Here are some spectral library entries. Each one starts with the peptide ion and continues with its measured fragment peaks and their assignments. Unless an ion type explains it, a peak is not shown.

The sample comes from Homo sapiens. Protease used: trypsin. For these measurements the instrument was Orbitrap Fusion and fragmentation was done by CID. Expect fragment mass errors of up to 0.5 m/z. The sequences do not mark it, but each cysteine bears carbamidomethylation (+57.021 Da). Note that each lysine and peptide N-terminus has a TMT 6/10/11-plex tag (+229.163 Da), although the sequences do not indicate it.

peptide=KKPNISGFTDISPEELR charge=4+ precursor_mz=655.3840
288.31 4 y2
520.89 12 b8(3+)
554.57 12 b9(3+)
587.34 11 b1
592.89 100 b10(3+)
630.75 30 b11(3+)
634.94 5 b5(2+)
643.34 24 y5
644.39 10 y5 M+1
730.31 22 y6
731.33 6 y6 M+1
780.68 11 b8(2+)
843.26 5 y7
888.97 25 b10(2+)
944.71 5 b2
Probability: 99%

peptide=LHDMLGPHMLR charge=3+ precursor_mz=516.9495
240.67 14 b2(2+)
298.20 91 b3(2+)
327.36 37 y5(2+)
355.80 51 y6(2+)
363.69 70 b4(2+)
419.24 21 y3
420.41 26 b5(2+)
448.83 40 b6(2+)
477.96 100 y8(2+)
480.32 17 b2
510.97 36 p-H2O(3+)
595.28 87 b3
653.22 42 y5
687.76 13 b10(2+)
710.27 74 y6
711.25 14 y6 M+1
726.26 23 b4
839.25 16 b5
Probability: 99%